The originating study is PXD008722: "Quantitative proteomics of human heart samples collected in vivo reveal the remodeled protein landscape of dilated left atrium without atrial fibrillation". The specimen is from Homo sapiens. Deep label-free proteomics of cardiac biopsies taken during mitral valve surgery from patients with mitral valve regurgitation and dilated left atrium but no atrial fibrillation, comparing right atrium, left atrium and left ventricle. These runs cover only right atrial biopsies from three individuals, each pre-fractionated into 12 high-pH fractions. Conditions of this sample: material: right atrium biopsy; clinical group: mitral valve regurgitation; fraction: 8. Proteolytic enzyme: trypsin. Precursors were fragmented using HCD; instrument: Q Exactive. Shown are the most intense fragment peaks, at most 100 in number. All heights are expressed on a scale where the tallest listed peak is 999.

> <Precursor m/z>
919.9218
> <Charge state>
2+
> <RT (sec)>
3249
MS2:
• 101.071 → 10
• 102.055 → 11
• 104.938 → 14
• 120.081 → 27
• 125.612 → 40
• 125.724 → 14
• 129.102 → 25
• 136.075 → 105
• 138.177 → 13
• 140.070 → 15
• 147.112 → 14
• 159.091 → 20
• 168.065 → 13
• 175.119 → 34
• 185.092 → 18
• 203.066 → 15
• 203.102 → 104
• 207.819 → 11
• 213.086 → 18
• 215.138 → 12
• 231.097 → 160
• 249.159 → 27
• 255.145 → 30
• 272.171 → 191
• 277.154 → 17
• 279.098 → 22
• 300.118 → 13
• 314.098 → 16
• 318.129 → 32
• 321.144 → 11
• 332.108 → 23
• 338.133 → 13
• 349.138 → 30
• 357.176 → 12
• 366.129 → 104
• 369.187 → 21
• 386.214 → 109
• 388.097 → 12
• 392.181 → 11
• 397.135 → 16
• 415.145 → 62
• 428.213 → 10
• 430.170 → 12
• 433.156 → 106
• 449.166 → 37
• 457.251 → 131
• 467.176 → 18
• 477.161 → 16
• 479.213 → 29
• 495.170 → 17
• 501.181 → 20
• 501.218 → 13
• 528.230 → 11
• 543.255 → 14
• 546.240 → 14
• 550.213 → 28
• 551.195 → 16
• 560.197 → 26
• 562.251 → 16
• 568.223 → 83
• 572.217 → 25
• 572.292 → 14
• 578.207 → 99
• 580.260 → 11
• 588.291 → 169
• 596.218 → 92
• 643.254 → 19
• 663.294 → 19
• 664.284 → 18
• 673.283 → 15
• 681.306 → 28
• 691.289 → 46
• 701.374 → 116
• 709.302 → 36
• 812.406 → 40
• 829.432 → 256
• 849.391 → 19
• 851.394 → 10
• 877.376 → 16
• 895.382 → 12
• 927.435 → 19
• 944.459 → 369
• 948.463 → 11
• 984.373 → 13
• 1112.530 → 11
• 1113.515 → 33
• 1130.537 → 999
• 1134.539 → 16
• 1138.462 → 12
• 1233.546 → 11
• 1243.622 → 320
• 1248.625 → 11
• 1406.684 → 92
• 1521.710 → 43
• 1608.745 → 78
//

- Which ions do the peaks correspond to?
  {"y1": 175.119, "y2": 272.171, "y3": 386.214, "y4": 457.251, "y5": 588.291, "y6": 701.374, "y7": 829.432, "y8": 944.459, "y9": 1130.537, "y10": 1243.622, "y11": 1406.684, "y12": 1521.710, "y13": 1608.745, "b2": 231.097, "b3": 318.129, "b4": 433.156, "b5": 596.218, "b6": 709.302, "b7": 895.382, "b9": 1138.462, "y2-NH3": 255.145, "y3-NH3": 369.187, "y7-NH3": 812.406, "y8-NH3": 927.435, "y9-H2O": 1112.530, "y9-NH3": 1113.515, "b2-H2O": 213.086, "b3-H2O": 300.118, "b4-H2O": 415.145, "b5-H2O": 578.207, "b6-H2O": 691.289, "b7-H2O": 877.376, "b10-H2O": 1233.546, "a2": 203.102, "a5": 568.223, "a6": 681.306, "int. SD": 203.066, "int. YI-CO": 249.159, "int. YI": 277.154, "int. DY": 279.098, "int. ESD-H2O": 314.098, "int. ESD": 332.108, "int. DQL": 357.176, "int. SDY": 366.129, "int. DYI": 392.181, "int. WDQ": 430.170, "int. SDYI": 479.213, "int. ESDY": 495.170, "int. IWDQ": 543.255, "Imm-Q": 101.071, "Imm-E": 102.055, "Imm-Y": 136.075, "Imm-W": 159.091}

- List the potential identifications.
  TESDYIWDQLMANPR [high, 99%]

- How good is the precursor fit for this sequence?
  The calculated value is m/z 919.9225, and the resulting error is -0.8 ppm.

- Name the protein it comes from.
  FH1/FH2 domain-containing protein 3 (FHOD3, Q2V2M9), residues 782 to 796.

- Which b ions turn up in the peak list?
  b2, b3, b4, b5, b6, b7 and b9.